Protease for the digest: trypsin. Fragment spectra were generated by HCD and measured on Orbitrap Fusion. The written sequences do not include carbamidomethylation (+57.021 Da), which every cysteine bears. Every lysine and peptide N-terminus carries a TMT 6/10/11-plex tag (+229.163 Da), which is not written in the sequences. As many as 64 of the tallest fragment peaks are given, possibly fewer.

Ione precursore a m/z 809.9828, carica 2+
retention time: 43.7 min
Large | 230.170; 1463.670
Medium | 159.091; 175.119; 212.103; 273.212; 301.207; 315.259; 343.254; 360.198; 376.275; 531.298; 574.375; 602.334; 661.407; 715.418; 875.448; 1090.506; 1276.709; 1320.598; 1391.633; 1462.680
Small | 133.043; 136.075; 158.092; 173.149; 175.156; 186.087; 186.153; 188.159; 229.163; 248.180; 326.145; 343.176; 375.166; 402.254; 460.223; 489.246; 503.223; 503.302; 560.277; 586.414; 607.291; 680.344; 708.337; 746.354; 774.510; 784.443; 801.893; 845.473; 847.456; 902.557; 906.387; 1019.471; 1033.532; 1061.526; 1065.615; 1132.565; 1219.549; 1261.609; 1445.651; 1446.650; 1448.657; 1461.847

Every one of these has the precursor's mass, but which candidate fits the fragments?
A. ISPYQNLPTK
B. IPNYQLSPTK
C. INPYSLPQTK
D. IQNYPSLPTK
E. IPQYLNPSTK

The peptide is IPNYQLSPTK (B). Ion types: b and y; matched: 4 for A, 8 for B, 5 for C, 5 for D and 4 for E.

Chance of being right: 99%
Fragment annotation:
Y immonium	136.08
tag ion	230.17
a1+	315.26
b1+	343.25
int. PNY	375.17
y1+	376.28
int. PNYQ	503.22
y3+	574.38
y4+	661.41
b5+	845.47
y6+	902.56
y7+	1065.62
y9+	1276.71